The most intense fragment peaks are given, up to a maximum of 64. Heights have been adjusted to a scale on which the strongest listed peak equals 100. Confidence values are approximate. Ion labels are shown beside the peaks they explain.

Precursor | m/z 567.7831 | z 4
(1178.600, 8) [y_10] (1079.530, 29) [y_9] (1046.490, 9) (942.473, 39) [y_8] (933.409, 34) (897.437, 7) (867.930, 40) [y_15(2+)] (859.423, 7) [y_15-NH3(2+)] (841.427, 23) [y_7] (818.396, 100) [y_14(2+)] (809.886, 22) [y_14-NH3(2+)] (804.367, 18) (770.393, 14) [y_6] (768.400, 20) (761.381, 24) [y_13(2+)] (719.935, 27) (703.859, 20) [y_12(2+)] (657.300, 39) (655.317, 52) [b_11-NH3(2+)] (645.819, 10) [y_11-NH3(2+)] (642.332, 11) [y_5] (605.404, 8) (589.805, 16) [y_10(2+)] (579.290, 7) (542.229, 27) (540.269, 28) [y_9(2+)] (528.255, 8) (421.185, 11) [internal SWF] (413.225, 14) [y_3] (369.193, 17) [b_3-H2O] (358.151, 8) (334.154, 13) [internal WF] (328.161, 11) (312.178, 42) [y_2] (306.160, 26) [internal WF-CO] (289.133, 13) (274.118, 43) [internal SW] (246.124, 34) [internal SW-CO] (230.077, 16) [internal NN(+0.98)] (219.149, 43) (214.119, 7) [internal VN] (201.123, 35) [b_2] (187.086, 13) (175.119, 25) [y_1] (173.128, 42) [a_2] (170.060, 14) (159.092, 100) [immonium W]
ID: ISWFVNN(+0.98)VEVHTAQTQTHR, probability 0.85; alternatively ISWFVN(+0.98)NVEVHTAQTQTHR, probability 0.15
The peaks do not settle the modification site.
Monoisotopic mass: 2267.1083 Da
Mass error: -2.2 ppm
Neutral mass: 2267.103 Da

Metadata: The sample originates from Mus musculus. Sample conditions: material: brain. The protein sample was treated with trypsin for digestion. Instrument = Q Exactive.